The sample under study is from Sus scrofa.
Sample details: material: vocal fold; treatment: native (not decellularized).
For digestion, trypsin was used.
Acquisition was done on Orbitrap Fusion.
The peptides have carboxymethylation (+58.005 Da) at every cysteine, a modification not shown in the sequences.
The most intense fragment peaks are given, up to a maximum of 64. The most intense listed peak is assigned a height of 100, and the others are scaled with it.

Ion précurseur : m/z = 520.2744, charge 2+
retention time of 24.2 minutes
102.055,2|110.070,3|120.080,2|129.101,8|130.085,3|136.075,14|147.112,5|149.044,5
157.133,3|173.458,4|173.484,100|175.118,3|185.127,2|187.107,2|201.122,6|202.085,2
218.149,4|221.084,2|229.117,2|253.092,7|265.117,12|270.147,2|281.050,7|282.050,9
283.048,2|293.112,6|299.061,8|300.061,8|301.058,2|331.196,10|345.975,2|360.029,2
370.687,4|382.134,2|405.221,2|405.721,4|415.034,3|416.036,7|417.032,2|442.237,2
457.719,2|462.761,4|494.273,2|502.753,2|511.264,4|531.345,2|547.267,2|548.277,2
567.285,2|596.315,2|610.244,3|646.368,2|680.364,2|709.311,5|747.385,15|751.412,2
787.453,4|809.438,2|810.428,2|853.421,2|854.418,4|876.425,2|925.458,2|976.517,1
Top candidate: DHEDIVIAK
Reliability: 0.90
Close rivals: none found
Elemental formula: C45H74N12O16 | Precursor mass error: -0.3 ppm | Explained intensity: 17% | Cleavages seen: 7 of 8 | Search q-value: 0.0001 | Neutral mass: 1038.534 Da | Order not shown by the fragments: D4-I5
Labelled peaks:
102.055,2 imm. E|110.070,3 imm. H|120.080,2 ?|129.101,8 y1-18|130.085,3 y1-17|136.075,14 ?|147.112,5 y1|149.044,5 ?
157.133,3 ?|173.458,4 ?|173.484,100 ?|175.118,3 ?|185.127,2 ?|187.107,2 ?|201.122,6 y2-17|202.085,2 ?
218.149,4 y2|221.084,2 ?|229.117,2 ?|253.092,7 b2|265.117,12 ?|270.147,2 ?|281.050,7 ?|282.050,9 ?
283.048,2 ?|293.112,6 ?|299.061,8 ?|300.061,8 ?|301.058,2 ?|331.196,10 ?|345.975,2 ?|360.029,2 ?
370.687,4 ?|382.134,2 b3|405.221,2 ?|405.721,4 ?|415.034,3 ?|416.036,7 ?|417.032,2 ?|442.237,2 ?
457.719,2 ?|462.761,4 y8^2|494.273,2 ?|502.753,2 ?|511.264,4 precursor-18^2|531.345,2 ?|547.267,2 ?|548.277,2 ?
567.285,2 ?|596.315,2 ?|610.244,3 b5|646.368,2 ?|680.364,2 ?|709.311,5 b6|747.385,15 ?|751.412,2 ?
787.453,4 y7|809.438,2 ?|810.428,2 ?|853.421,2 ?|854.418,4 ?|876.425,2 ?|925.458,2 ?|976.517,1 ?
Probably mixed in: YESLTDPSK/2 at m/z 520.25, with 293.112 is b2 | 331.196 is y3 | 547.267 is y5 | 747.385 is y7 | 876.425 is y8